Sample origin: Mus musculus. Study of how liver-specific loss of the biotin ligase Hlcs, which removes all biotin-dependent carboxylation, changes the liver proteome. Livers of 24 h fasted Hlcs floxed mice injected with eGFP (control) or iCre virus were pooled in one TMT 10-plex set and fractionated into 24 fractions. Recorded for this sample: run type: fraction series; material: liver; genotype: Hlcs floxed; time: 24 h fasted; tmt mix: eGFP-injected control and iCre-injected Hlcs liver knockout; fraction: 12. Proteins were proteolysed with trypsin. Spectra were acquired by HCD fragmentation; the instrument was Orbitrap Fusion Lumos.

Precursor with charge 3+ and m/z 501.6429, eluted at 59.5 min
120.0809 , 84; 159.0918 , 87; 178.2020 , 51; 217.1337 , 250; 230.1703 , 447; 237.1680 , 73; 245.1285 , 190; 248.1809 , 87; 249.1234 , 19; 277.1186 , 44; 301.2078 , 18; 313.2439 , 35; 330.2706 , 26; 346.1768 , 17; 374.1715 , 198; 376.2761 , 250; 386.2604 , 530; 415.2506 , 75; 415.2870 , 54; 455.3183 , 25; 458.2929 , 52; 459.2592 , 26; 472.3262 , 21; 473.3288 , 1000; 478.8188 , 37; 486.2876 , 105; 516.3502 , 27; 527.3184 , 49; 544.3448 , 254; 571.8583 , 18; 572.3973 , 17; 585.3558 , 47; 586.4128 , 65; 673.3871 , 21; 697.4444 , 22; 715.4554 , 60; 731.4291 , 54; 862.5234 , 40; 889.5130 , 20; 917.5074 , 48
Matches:
#1 WK(tmt)PFEIPK(tmt) - 99%
PTMs: a TMT 6/10/11-plex tag on K2 and a TMT 6/10/11-plex tag on K8
Elemental formula: C69[13C]8H117N13[15N]2O15
Theoretical neutral mass: 1501.9063 Da
Precursor mass error: +0.4 ppm
Cleavages seen: 6 of 7
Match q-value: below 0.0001
From protein: Homogentisate 1,2-dioxygenase (Hgd, O09173)
Observed mass: 1501.907 Da
Residues the ladder does not order: W1-K2
Identified fragments: y1 (376.28), y2 (473.33), y2 2+ (237.17), y3 (586.41), y4 (715.46), y5 (862.52), b2 (544.34), b5 (917.51), b5 2+ (459.26), y2-H2O (455.32), y4-H2O (697.44), b2-NH3 (527.32), a2 (516.35), a5 (889.51), int. PF-CO (217.13), int. PF (245.13), int. FE-CO (249.12), int. FE (277.12), int. PFE (374.17), int. K(tmt)PFE (731.43), imm F (120.08), imm W (159.09), cleaved tag (230.17)